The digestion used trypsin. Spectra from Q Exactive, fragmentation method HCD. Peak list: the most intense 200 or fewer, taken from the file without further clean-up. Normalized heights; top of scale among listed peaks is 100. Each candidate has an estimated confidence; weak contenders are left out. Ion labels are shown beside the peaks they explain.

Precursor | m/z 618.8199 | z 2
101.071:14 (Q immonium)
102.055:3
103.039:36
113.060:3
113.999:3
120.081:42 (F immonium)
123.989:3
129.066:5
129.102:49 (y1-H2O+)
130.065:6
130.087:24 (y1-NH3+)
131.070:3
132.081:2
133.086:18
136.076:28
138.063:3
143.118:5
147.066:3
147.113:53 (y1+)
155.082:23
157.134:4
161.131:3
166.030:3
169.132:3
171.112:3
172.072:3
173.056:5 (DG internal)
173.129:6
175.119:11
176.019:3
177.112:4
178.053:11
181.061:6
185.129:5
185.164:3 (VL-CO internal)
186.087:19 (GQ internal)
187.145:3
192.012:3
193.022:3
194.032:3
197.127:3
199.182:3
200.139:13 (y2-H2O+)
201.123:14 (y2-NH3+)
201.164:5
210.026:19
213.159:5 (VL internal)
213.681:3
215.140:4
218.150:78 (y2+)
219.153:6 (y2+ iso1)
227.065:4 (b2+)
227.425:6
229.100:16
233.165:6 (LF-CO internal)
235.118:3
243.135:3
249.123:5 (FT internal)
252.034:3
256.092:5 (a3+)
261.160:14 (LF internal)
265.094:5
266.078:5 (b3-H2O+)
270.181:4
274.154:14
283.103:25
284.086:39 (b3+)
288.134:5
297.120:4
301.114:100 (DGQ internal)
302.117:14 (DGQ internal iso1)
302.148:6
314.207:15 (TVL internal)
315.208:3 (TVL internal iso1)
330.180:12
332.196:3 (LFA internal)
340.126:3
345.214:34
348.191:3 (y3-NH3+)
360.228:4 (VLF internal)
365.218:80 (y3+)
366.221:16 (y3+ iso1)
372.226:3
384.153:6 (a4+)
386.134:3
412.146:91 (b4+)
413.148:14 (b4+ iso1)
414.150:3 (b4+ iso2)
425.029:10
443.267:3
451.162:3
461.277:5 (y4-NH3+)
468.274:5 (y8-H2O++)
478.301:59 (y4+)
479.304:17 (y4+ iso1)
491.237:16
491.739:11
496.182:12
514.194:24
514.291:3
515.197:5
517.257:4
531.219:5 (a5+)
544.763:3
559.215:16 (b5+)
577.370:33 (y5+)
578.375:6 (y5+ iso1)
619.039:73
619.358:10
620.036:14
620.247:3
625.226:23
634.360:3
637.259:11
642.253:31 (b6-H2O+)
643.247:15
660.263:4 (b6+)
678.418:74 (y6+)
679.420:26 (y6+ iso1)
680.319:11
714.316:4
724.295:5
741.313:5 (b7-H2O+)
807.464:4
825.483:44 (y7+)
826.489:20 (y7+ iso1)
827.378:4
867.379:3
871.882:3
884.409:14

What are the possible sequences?
[Gln->pyro-Glu]-QDGQFTVLFAK
Reliability: very high
Lower-ranked matches: none close